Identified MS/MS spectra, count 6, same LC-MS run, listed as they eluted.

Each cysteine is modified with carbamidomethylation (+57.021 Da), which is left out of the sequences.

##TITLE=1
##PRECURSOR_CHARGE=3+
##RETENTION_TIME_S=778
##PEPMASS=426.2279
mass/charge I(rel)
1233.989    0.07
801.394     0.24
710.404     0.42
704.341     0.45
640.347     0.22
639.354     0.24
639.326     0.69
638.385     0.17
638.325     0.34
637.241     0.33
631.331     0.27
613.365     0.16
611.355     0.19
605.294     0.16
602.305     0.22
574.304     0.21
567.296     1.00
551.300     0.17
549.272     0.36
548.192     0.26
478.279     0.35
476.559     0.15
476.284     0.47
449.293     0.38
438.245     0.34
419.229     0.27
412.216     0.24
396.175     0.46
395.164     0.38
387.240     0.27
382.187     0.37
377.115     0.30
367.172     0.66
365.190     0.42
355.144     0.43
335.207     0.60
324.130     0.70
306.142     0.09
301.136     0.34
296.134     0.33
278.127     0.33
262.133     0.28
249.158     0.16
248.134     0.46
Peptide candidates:
1. KYLAYAEGHPK (prob. 0.90)
Monoisotopic mass: 1275.6612 Da; Error: +0.5 ppm; Intensity explained: 30%; Order not shown by the fragments: K1-A4, G8-K11
Fragment assignments:
438.245	y4
567.296	y5
638.325	y6
801.394	y7
476.284	b4
639.354	b5
549.272	y5-18
387.240	b3-18
611.355	a5
324.130	int EGH
419.229	int LAYA

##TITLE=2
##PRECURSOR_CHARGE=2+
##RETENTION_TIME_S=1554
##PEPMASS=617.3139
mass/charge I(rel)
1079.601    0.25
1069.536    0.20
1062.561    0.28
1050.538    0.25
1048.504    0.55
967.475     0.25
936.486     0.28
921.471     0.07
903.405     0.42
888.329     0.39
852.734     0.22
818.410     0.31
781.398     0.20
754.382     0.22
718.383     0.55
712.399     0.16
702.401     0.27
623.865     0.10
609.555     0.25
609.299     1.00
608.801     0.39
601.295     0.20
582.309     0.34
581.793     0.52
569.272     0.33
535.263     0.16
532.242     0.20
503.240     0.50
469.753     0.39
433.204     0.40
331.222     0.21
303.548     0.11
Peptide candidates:
1. APESFEIERR (prob. 0.90)
Monoisotopic mass: 1232.6149 Da; Error: -1.4 ppm; Intensity explained: 29%; Order not shown by the fragments: P2-E3, S4-F5, E6-E8
Fragment assignments:
331.222	y2
702.401	y5
936.486	y7
581.793	y9(2+)
532.242	b5
903.405	b8
1048.504	y8-17
608.801	p-17(2+)

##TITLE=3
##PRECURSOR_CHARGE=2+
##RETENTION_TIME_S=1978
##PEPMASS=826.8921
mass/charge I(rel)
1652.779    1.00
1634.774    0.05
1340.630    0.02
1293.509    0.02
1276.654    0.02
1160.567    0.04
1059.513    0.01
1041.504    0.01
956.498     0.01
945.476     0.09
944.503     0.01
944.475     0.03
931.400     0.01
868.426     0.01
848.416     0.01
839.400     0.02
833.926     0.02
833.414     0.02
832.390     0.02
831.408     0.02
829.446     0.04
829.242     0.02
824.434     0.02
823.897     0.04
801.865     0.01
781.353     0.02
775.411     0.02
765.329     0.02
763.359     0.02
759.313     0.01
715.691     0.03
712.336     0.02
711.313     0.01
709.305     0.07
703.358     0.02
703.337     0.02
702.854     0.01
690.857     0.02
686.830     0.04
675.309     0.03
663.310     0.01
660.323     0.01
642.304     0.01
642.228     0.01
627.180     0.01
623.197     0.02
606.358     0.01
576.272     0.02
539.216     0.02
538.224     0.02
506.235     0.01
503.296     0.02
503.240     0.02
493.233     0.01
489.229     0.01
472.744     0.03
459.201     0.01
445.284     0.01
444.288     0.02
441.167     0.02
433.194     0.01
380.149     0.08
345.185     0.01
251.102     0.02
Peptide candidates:
1. SYELTDPVDRENSK (prob. 0.90)
Monoisotopic mass: 1651.7689 Da; Error: +0.4 ppm; Intensity explained: 56%; Order not shown by the fragments: S1-Y2, P7-K14
Fragment assignments:
944.475	y8
472.744	y8(2+)
1059.513	y9
1160.567	y10
251.102	b2
380.149	b3
493.233	b4
709.305	b6
1041.504	y9-18
576.272	b5-18
1652.779	p

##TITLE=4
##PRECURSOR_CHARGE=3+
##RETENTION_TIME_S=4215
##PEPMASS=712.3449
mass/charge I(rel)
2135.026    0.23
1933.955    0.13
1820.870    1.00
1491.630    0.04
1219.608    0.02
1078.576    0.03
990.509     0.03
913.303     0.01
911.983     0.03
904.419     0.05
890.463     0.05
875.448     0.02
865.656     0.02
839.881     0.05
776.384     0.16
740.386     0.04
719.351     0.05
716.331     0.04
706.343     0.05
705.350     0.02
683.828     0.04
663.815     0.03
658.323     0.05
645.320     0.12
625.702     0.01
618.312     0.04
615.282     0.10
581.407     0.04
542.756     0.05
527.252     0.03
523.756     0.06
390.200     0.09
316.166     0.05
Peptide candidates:
1. SNLPDEAFRDTIGTIDEGGK (prob. 0.90)
Monoisotopic mass: 2134.0178 Da; Error: -2.3 ppm; Intensity explained: 74%; Order not shown by the fragments: S1-N2, P4-D5, A7-D10, T11-I12, I15-D16, E17-K20
Fragment assignments:
390.200	y4
618.312	y6
719.351	y7
776.384	y8
990.509	y10
740.386	y14(2+)
1820.870	y17
1933.955	y18
645.320	y18(3+)
527.252	b5
615.282	b11-17(2+)
706.343	p-18(3+)
2135.026	p

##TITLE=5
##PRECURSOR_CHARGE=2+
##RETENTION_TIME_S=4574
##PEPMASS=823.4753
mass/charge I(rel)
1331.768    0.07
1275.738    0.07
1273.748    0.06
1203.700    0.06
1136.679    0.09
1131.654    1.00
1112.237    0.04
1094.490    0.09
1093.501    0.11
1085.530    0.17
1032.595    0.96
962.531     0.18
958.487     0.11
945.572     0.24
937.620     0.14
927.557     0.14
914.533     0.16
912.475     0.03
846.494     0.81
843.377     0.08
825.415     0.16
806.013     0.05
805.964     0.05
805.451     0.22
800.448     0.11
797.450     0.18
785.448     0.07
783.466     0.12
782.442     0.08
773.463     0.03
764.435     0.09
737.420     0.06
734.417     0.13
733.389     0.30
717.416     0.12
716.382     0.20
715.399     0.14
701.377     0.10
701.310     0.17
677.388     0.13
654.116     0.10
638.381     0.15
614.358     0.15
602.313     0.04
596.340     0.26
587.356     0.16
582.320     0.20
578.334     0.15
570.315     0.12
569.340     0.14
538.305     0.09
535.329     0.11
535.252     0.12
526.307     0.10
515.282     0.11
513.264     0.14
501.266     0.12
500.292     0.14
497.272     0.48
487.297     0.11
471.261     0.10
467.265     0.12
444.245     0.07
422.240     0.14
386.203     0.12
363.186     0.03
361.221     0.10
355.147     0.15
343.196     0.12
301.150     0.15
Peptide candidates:
1. ITTGAAVSVIGTLVESK (prob. 0.90)
Monoisotopic mass: 1644.9298 Da; Error: +3.8 ppm; Intensity explained: 45%; Order not shown by the fragments: I1-G4, I10-V14, E15-K17
Fragment assignments:
363.186	y3
846.494	y8
945.572	y9
1032.595	y10
1131.654	y11
1273.748	y13
444.245	b5
515.282	b6
614.358	b7
701.377	b8
800.448	b9
715.399	y7-18
716.382	y7-17
927.557	y9-18
497.272	b6-18
596.340	b7-18
782.442	b9-18
301.150	int TGAA

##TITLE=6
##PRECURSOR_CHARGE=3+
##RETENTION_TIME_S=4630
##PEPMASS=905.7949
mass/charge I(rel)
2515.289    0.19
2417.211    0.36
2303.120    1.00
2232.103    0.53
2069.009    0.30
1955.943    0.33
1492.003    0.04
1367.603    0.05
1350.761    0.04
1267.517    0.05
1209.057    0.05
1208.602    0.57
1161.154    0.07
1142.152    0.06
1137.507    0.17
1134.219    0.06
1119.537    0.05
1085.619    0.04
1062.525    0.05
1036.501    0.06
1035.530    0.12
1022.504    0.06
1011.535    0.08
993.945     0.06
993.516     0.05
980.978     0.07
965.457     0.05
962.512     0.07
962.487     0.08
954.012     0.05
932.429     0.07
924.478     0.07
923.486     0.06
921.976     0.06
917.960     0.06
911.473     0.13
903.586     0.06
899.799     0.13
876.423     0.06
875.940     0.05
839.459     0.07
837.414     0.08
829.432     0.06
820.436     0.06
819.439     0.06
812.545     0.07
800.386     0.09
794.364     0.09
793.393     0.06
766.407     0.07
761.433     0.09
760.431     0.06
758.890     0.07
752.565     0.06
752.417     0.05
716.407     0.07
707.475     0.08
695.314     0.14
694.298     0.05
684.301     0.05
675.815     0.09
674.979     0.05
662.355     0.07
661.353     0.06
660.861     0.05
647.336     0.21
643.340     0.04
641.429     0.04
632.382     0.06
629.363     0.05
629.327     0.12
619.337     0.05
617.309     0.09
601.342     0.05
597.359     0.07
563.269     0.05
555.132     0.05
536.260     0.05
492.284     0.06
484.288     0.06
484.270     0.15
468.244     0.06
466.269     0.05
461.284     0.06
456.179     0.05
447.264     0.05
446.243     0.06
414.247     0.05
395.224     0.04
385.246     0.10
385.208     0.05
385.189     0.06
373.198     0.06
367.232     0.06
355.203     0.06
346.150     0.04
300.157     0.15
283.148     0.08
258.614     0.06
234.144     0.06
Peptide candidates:
1. EAVIAYLPQHLLTEDGATVMEEASK (prob. 0.99)
Monoisotopic mass: 2714.3473 Da; Error: +5.7 ppm; Intensity explained: 49%; Order not shown by the fragments: E1-A2, P8-L12, T13-E14, D15-G16, T18-V19, E21-A23, S24-K25
Fragment assignments:
234.144	y2
563.269	y5
694.298	y6
965.457	y9
1137.507	y11
1367.603	y13
684.301	y13(2+)
1955.943	y18
2069.009	y19
2232.103	y20
2303.120	y21
1208.602	y22(2+)
2515.289	y23
300.157	b3
484.270	b5
647.336	b6
760.431	b7
875.940	b16(2+)
911.473	b17(2+)
1011.535	b19(2+)
876.423	y8-18
395.224	b4-18
466.269	b5-18
629.327	b6-18
839.459	b8-18
716.407	b13-18(2+)
899.799	p-18(3+)

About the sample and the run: Sampled organism(s): Flavobacterium johnsoniae. Conditions of this sample: medium: CYE medium. Peptides were generated by digestion with trypsin. The instrument in this experiment was timsTOF Pro.